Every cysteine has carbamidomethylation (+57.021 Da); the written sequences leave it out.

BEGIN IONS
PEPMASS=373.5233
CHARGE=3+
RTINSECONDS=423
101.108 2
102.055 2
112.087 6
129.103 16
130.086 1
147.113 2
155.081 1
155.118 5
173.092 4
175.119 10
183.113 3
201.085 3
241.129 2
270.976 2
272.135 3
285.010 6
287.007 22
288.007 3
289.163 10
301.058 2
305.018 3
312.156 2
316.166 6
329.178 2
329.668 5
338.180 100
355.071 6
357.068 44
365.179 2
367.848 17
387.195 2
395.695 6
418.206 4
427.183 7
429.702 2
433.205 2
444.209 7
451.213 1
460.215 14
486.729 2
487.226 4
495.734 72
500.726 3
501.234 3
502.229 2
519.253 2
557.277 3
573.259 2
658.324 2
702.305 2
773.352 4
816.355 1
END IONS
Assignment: KAEDTRENR, near certain
Molecular formula: C43H75N17O18
Calculated monoisotopic mass: 1117.5476 Da
Intensity explained: 67%
Protein: M-phase phosphoprotein 8 (MPHOSPH8, Q99549)
Protein positions: 337-345
Species: Homo sapiens
Neutral mass: 1117.548 Da
Order taken from the database: T5-R6
Peaks accounted for: y(5) 2+ = 338.180, y(8) 2+ = 495.734, precursor-NH3 3+ = 367.848, y(7) 2+ = 460.215, y(1) = 175.119, y(2) = 289.163, b(4) = 444.209, b(4)-NH3 = 427.183, Imm-R-NH3 = 112.087, y(6) 2+ = 395.695, y(5)-NH3 2+ = 329.668, y(3) = 418.206, int. AE-CO = 173.092, y(8)-NH3 2+ = 487.226, y(6)-NH3 = 773.352, b(2)-NH3 = 183.113, y(4)-NH3 = 557.277, y(2)-NH3 = 272.135, int. AE = 201.085, int. EDTR = 502.229, b(3)-NH3 = 312.156, Imm-E = 102.055, y(8)-H2O 2+ = 486.729, b(3) = 329.178, a(1) = 101.108, y(5)-NH3 = 658.324, y(7)-H2O 2+ = 451.213

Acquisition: Species sampled: Homo sapiens. Protein digestion was performed with trypsin. MS2 fragmentation method: HCD.